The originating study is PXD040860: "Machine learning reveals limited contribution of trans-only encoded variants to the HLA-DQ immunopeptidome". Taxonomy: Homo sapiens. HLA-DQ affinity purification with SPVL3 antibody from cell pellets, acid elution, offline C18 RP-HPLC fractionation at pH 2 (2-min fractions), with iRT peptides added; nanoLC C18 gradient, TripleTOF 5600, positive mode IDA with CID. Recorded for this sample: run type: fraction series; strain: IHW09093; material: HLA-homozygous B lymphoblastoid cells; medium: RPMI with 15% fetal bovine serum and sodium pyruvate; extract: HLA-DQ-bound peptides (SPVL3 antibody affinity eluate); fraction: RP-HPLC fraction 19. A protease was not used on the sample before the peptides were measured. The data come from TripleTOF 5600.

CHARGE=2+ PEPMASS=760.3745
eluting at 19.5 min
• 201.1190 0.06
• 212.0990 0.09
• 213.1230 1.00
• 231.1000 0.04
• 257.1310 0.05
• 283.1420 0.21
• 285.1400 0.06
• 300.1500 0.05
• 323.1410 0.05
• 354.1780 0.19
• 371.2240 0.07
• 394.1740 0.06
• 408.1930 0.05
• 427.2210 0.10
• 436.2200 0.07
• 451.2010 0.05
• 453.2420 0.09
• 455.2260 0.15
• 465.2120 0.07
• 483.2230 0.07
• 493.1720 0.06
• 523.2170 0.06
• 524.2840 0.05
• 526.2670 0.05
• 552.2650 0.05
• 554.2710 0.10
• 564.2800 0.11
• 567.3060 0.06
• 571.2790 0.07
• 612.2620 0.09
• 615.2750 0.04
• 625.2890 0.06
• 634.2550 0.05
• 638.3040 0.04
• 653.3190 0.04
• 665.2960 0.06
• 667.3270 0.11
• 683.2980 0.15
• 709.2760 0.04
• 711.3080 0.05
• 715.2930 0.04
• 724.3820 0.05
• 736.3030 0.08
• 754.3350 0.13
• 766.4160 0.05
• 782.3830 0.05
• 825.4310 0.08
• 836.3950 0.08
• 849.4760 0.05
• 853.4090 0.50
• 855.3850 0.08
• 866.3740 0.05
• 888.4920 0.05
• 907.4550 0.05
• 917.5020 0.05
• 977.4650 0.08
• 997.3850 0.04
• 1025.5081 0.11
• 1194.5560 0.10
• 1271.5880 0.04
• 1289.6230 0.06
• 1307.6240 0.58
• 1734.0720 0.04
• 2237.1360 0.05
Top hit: AAEEPNAAVPDEIPP
Confidence: 0.90
Alternatives: none found
Elemental formula: C66H102N16O25
Precursor error: +9.4 ppm
Intensity explained: 53%
Bonds covered: 5 of 14
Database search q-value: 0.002
Protein's organism: Homo sapiens
Stretches of unproven order: A1-N6, P10-I13
Explained peaks:
• 201.1190 0.06 (?)
• 212.0990 0.09 (int. PN)
• 213.1230 1.00 (y2)
• 231.1000 0.04 (?)
• 257.1310 0.05 (?)
• 283.1420 0.21 (int. PNA)
• 285.1400 0.06 (?)
• 300.1500 0.05 (?)
• 323.1410 0.05 (?)
• 354.1780 0.19 (int. PNAA)
• 371.2240 0.07 (?)
• 394.1740 0.06 (?)
• 408.1930 0.05 (?)
• 427.2210 0.10 (?)
• 436.2200 0.07 (?)
• 451.2010 0.05 (?)
• 453.2420 0.09 (int. PNAAV)
• 455.2260 0.15 (?)
• 465.2120 0.07 (?)
• 483.2230 0.07 (?)
• 493.1720 0.06 (?)
• 523.2170 0.06 (?)
• 524.2840 0.05 (?)
• 526.2670 0.05 (?)
• 552.2650 0.05 (y5-18)
• 554.2710 0.10 (?)
• 564.2800 0.11 (?)
• 567.3060 0.06 (?)
• 571.2790 0.07 (?)
• 612.2620 0.09 (b6)
• 615.2750 0.04 (?)
• 625.2890 0.06 (?)
• 634.2550 0.05 (?)
• 638.3040 0.04 (?)
• 653.3190 0.04 (?)
• 665.2960 0.06 (b7-18)
• 667.3270 0.11 (y6)
• 683.2980 0.15 (b7)
• 709.2760 0.04 (?)
• 711.3080 0.05 (?)
• 715.2930 0.04 (?)
• 724.3820 0.05 (?)
• 736.3030 0.08 (?)
• 754.3350 0.13 (b8)
• 766.4160 0.05 (?)
• 782.3830 0.05 (?)
• 825.4310 0.08 (?)
• 836.3950 0.08 (b9-17)
• 849.4760 0.05 (?)
• 853.4090 0.50 (b9)
• 855.3850 0.08 (?)
• 866.3740 0.05 (?)
• 888.4920 0.05 (?)
• 907.4550 0.05 (?)
• 917.5020 0.05 (?)
• 977.4650 0.08 (?)
• 997.3850 0.04 (?)
• 1025.5081 0.11 (?)
• 1194.5560 0.10 (?)
• 1271.5880 0.04 (?)
• 1289.6230 0.06 (b13-18)
• 1307.6240 0.58 (b13)
• 1734.0720 0.04 (?)
• 2237.1360 0.05 (?)